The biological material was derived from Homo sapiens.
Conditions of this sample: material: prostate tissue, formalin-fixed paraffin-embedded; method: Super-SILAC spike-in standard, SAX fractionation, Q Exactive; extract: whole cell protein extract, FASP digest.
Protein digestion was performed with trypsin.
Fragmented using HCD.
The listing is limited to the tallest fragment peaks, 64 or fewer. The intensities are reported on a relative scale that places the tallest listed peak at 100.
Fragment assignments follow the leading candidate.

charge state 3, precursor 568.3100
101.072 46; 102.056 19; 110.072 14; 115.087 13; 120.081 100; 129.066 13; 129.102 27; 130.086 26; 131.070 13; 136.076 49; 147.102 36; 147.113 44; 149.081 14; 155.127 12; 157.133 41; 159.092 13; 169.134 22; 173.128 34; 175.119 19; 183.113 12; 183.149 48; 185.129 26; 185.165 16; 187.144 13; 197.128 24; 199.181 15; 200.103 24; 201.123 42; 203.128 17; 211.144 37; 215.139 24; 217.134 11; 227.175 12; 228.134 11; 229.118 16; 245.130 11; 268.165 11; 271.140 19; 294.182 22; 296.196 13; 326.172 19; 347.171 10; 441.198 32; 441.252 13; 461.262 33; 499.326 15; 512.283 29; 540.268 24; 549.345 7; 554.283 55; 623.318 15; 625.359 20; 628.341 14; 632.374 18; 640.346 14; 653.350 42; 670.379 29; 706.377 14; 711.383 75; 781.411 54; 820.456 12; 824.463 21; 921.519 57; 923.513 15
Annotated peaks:
101.072: immonium Q
102.056: immonium E
120.081: immonium F
129.102: y1-H2O
130.086: y1-NH3
147.113: y1
157.133: internal-LA-CO
169.134: internal-PV-CO
183.149: a2
185.129: internal-LA
197.128: internal-PV
200.103: internal-AQ
201.123: internal-VE-CO
211.144: b2
228.134: internal-VQ
229.118: internal-VE
271.140: internal-AQA
294.182: y2
326.172: internal-PVE
347.171: internal-QAF
441.198: internal-PVED
441.252: y3
461.262: y8++
512.283: y4
540.268: internal-PVEDV
554.283: b5
623.318: y5-NH3
625.359: a6
628.341: internal-PLAQAF
640.346: y5
653.350: b6
711.383: y6
781.411: b7
824.463: y7
921.519: y8
Proposed peptide: LPVEDVQPLAQAFFK via the M+1 peak
Certainty: 90%
Could also be: none in contention
Molecular formula: C81H124N18O22
Theoretical neutral mass: 1700.9138 Da
Explained intensity: 69%
Protein match: ABC-type organic anion transporter ABCA8 (ABCA8, O94911)
Residues: 1553-1567
Taxon: Homo sapiens
Observed mass: 1701.908 Da (M+1 peak)
Order taken from the database: L1-P2, V3-D5